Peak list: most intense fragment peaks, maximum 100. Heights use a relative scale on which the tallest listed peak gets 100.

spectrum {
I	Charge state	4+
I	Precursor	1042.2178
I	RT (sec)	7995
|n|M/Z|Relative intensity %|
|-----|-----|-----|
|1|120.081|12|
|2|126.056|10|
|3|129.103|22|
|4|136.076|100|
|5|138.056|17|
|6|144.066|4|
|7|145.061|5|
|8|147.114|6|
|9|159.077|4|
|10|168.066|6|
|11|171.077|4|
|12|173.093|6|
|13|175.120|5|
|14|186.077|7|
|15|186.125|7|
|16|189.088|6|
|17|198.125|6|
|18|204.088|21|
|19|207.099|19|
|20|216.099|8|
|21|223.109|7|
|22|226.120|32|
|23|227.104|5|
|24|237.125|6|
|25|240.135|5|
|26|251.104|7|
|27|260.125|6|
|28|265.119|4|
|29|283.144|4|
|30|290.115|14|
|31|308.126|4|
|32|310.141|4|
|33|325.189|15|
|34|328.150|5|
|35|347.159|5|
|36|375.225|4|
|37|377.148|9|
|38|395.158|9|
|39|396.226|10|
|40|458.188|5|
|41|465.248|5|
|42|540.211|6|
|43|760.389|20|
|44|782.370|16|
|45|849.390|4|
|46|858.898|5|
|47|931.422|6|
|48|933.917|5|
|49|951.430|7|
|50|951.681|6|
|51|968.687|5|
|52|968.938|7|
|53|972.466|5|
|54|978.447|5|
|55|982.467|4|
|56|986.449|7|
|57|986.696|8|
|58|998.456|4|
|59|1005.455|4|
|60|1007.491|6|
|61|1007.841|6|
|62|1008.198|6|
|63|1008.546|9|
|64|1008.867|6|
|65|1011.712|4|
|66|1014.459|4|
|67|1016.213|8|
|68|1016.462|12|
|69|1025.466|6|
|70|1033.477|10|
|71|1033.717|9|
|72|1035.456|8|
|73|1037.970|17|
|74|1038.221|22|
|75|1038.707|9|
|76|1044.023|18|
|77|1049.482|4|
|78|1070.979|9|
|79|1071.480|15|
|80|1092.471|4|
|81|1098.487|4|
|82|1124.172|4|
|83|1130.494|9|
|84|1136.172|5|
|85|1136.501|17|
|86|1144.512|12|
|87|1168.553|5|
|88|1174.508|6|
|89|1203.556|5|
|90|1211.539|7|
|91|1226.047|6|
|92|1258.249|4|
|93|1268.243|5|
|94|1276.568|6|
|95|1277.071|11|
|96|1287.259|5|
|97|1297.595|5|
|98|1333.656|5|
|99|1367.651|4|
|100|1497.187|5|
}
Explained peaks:
207.099: y2+
760.389: y8+
1168.553: y12+
1367.651: y14+
1035.456: y20++
1070.979: y21++
1144.512: y22++
1226.047: y23++
1276.568: y24++
1203.556: y34+++
145.061: b2+
308.126: b3+
395.158: b4+
1174.508: b11+
1136.172: b31+++
189.088: y2-H2O+
260.125: y3-H2O+
347.159: y4-H2O+
968.938: y19-H2O++
290.115: b3-H2O+
377.148: b4-H2O+
540.211: b5-H2O+
849.390: b16-H2O++
931.422: b17-NH3++
1037.970: p-NH3++++
310.141: PET-H2O internal
325.189: PQV internal
328.150: PET internal
396.226: PQVA internal
120.081: imm(F)
136.076: imm(Y)
1038.221: p-NH3++++ M+1
1071.480: y21++ M+1
1136.501: b31+++ M+1
1277.071: y24++ M+1
Ranked matches: {"GSYSYTNTDGKPETITYFADETGYHAQGESIPQVASATS with a sodium ion in place of a proton (+21.982 Da) (unlocalised)": "40%", "other": "60%"}

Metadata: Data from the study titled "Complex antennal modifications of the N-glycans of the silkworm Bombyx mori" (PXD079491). This sample is of Bombyx mori origin. Recorded for this sample: extract: HILIC glycopeptide enrichment, trypsin in-solution digest. The protease used was trypsin. For these measurements the instrument was Q Exactive HF and fragmentation was done by HCD.